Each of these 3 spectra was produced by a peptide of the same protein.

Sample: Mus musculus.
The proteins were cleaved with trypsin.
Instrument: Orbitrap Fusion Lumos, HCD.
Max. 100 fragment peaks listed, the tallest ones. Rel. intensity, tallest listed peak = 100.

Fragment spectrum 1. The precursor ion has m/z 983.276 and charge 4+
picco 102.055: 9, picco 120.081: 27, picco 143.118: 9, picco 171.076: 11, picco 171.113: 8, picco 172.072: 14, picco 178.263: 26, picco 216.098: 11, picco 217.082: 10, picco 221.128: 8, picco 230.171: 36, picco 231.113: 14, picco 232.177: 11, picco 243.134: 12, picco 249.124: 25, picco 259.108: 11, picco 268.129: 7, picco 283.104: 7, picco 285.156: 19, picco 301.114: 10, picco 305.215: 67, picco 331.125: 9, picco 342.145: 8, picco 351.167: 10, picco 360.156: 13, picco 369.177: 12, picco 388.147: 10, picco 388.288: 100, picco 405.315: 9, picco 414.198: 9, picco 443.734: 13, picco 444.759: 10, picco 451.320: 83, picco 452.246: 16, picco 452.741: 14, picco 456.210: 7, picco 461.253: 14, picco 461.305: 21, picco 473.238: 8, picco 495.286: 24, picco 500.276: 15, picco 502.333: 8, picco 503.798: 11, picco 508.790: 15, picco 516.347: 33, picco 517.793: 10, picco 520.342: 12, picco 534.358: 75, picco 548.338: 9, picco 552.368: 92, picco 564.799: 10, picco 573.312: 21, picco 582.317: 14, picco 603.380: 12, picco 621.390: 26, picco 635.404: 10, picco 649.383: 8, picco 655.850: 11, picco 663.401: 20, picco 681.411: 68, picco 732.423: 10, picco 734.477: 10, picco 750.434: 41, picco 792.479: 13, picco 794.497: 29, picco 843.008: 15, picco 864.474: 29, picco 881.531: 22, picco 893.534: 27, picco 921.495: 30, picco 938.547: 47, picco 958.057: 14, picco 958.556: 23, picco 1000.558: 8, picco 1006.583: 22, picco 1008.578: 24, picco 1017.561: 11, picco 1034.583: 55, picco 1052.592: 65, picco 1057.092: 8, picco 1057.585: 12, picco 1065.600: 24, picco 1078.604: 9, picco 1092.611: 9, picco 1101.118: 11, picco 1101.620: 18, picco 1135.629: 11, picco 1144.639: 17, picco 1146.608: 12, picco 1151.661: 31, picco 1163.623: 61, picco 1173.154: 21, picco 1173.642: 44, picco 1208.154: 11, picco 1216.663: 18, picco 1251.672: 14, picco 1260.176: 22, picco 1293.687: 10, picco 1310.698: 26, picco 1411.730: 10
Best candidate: TK[TMTpro]SENGLEFTSSGSANTETTK[TMTpro]VNGSLETK[TMTpro]
Match confidence: firm, 98%
Fragment ions:
ion	m/z
immonium E	102.06
immonium F	120.08
int(GL-CO)	143.12
int(GL)	171.11
int(NG)	172.07
int(NT)	216.10
int(SE)	217.08
int(FT-CO)	221.13
int(FT-H2O)	231.11
int(LE)	243.13
int(FT)	249.12
int(ENG-H2O)	283.10
int(NGL)	285.16
int(ENG)	301.11
whole tag	305.22
int(SEN)	331.13
int(SENG)	388.15
int(ENGL)	414.20
y1	451.32
b6-H2O^2+	452.25
b6-NH3^2+	452.74
b6^2+	461.25
int(K[TMTpro]S-H2O)	502.33
b7-H2O^2+	508.79
b2-H2O	516.35
b7^2+	517.79
int(K[TMTpro]S)	520.34
b2	534.36
y2	552.37
b8-H2O^2+	573.31
b8^2+	582.32
b3-H2O	603.38
b3	621.39
int(TTK[TMTpro])	635.40
int(K[TMTpro]SE)	649.38
b9^2+	655.85
y3-H2O	663.40
y3	681.41
b4-H2O	732.42
int(TTK[TMTpro]V)	734.48
b4	750.43
y9^2+	792.48
y4	794.50
y10^2+	843.01
b5	864.47
y5	881.53
y11^2+	893.53
b6	921.50
y6	938.55
y12^2+	958.06
y12^2+ 13C	958.56
a7	1006.58
y13^2+	1008.58
b7-NH3	1017.56
b7	1034.58
y7	1052.59
y14-NH3^2+	1057.09
y14-NH3^2+ 13C	1057.59
y14^2+	1065.60
y15-NH3^2+	1092.61
y15^2+	1101.12
y15^2+ 13C	1101.62
y16-H2O^2+	1135.63
y16^2+	1144.64
b8-NH3	1146.61
y8	1151.66
b8	1163.62
y17^2+	1173.15
y18-NH3^2+	1208.15
y18^2+	1216.66
y19-NH3^2+	1251.67
y19^2+	1260.18
b9	1310.70
b10	1411.73

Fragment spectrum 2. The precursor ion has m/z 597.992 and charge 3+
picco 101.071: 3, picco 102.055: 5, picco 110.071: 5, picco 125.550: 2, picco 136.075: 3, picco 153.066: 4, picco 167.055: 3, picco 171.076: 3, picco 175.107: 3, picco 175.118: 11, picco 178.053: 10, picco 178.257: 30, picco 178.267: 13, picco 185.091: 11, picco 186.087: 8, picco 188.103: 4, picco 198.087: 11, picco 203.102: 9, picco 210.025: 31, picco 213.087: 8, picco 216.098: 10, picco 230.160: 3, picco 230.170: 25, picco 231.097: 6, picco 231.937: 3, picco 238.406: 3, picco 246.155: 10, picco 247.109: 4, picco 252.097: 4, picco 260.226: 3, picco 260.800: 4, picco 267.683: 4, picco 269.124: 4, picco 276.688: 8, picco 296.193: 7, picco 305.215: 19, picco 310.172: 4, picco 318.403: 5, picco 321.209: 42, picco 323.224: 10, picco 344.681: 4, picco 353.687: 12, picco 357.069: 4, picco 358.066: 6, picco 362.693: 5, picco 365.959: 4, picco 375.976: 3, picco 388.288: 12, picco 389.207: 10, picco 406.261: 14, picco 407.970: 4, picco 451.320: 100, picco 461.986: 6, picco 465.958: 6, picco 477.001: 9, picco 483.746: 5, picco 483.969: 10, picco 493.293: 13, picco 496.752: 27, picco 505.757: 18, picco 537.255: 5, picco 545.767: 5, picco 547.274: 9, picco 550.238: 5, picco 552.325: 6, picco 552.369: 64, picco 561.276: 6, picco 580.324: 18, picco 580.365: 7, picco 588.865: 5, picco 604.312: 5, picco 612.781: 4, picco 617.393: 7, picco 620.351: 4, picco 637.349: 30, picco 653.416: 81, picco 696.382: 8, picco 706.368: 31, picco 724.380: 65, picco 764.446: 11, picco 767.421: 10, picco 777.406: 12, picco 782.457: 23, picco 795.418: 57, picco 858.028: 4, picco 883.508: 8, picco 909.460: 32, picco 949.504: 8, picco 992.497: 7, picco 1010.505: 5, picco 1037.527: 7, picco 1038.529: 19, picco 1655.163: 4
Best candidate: [TMTpro]-TSSGSANTETTK[TMTpro]
Match confidence: firm, 99%
Fragment ions:
ion	m/z
immonium E	102.06
int(TT-CO)	175.11
int(TT-H2O)	185.09
int(AN)	186.09
int(NT-CO)	188.10
int(NT-H2O)	198.09
int(TT)	203.10
int(TE-H2O)	213.09
int(NT)	216.10
int(TE)	231.10
y2-H2O^2+	267.68
y2^2+	276.69
whole tag	305.22
b1	406.26
y1	451.32
b2	493.29
a3	552.33
y2	552.37
b3	580.32
b4	637.35
y3	653.42
a5	696.38
b5-H2O	706.37
b5	724.38
y4-H2O	764.45
a6	767.42
b6-H2O	777.41
y4	782.46
b6	795.42
y5	883.51
b7	909.46
b8-H2O	992.50
b8	1010.51

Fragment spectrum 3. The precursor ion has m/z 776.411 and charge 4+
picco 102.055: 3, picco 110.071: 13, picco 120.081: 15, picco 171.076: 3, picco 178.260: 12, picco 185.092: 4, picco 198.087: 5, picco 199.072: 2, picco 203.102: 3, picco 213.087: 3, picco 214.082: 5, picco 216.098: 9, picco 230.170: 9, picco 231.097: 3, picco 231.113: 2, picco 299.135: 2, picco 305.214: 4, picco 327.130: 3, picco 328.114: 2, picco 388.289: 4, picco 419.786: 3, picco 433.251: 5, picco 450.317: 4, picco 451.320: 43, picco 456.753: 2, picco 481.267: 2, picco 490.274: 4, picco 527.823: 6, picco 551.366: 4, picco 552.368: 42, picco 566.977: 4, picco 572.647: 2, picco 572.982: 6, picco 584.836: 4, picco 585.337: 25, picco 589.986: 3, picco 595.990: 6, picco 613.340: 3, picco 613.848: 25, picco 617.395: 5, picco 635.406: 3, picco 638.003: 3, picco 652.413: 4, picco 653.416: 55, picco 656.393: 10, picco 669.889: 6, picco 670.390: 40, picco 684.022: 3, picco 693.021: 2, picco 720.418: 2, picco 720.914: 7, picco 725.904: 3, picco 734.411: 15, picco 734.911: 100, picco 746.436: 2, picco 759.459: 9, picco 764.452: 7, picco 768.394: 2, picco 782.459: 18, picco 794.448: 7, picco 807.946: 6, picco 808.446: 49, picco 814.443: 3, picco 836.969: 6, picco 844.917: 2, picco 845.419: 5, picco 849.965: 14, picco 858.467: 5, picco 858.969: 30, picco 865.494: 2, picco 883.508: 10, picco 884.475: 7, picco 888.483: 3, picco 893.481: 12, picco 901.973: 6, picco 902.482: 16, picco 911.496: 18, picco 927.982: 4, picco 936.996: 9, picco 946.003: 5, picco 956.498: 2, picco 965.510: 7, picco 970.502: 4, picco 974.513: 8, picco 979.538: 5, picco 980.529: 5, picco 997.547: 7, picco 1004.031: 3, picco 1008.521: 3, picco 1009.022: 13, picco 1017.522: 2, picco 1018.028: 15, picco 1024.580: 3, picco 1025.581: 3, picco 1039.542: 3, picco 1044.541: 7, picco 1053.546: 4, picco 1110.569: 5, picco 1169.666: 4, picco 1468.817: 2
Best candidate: [TMTpro]-TK[TMTpro]SEN[Deamidated]GLEFTSSGSANTETTK[TMTpro]
Match confidence: firm, 98%
Fragment ions:
ion	m/z
immonium E	102.06
immonium F	120.08
int(TT-H2O)	185.09
int(NT-H2O)	198.09
int(TT)	203.10
int(TE-H2O)	213.09
int(NT)	216.10
int(TE)	231.10
whole tag	305.21
b2^2+	419.79
y5-H2O^2+	433.25
y1	451.32
y6-H2O^2+	490.27
b4^2+	527.82
y2	552.37
b5^2+	585.34
b6^2+	613.85
y3-H2O	635.41
y3	653.42
b7^2+	670.39
b8-H2O^2+	725.90
b8^2+	734.91
y4-H2O	764.45
y4	782.46
b9^2+	808.45
b10-H2O^2+	849.97
b10^2+	858.97
y5-H2O	865.49
y5	883.51
b11-H2O^2+	893.48
b11^2+	902.48
b12-H2O^2+	937.00
b12^2+	946.00
b13-H2O^2+	965.51
b13^2+	974.51
y6-H2O	979.54
y6-NH3	980.53
y6	997.55
b14-H2O^2+	1009.02
b14^2+	1018.03
b15-H2O^2+	1044.54
b15^2+	1053.55
b16^2+	1110.57
b5	1169.67
b8	1468.82

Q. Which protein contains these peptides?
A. Non-selective voltage-gated ion channel VDAC1 (Vdac1, Q60932).

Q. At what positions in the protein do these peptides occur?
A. TKSENGLEFTSSGSANTETTK (46-66), TKSENGLEFTSSGSANTETTKVNGSLETK (46-74), TSSGSANTETTK (55-66).

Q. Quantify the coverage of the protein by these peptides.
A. The sequence coverage is 29 of 296 residues, equal to 10%.